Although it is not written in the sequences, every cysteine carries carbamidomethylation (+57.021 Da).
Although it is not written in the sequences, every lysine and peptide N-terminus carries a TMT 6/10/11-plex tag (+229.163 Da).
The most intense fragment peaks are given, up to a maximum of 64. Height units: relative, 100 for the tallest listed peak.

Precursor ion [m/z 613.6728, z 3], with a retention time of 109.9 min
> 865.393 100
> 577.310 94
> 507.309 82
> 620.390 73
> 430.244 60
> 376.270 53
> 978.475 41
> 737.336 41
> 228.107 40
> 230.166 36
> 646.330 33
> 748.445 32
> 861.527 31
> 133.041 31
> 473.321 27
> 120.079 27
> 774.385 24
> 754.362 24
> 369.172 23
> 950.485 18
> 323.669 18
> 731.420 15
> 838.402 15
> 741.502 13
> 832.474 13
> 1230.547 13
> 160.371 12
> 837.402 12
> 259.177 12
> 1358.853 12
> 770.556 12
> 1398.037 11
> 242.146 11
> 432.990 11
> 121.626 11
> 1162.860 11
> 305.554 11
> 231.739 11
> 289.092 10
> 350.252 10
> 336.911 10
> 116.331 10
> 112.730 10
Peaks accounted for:
ion	m/z
y1 +K	376.27
y2 +M	507.31
y3 +L	620.39
y4 +Q	748.45
y5 +L	861.53
b2 +EA	430.24
b3 +F	577.31
b4 +C	737.34
b5 +Q	865.39
b6 +L	978.48
y4-NH3	731.42
a5	837.40
a6	950.49
QL internal	242.15
CQ internal	289.09
immonium F	120.08
immonium C(cam)	133.04
cleaved tag	230.17
ID: EAFCQLLQLMK, probability 99%
Calculated monoisotopic mass: 1838.0200 Da; Precursor error: -12.7 ppm; Bond coverage: 9 of 10; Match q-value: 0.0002; Precursor neutral mass: 1837.997 Da; Residues whose order the peaks leave open: E1-A2

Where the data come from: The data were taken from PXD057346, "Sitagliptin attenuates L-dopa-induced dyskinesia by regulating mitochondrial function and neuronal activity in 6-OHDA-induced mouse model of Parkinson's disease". This one is from Mus musculus. Conditions of this sample: run type: fraction series; material: striatum; mixed conditions: vehicle + L-dopa and sitagliptin + L-dopa; fraction: fraction 11. Digest: trypsin. Run on Orbitrap Exploris 240, fragmented with HCD.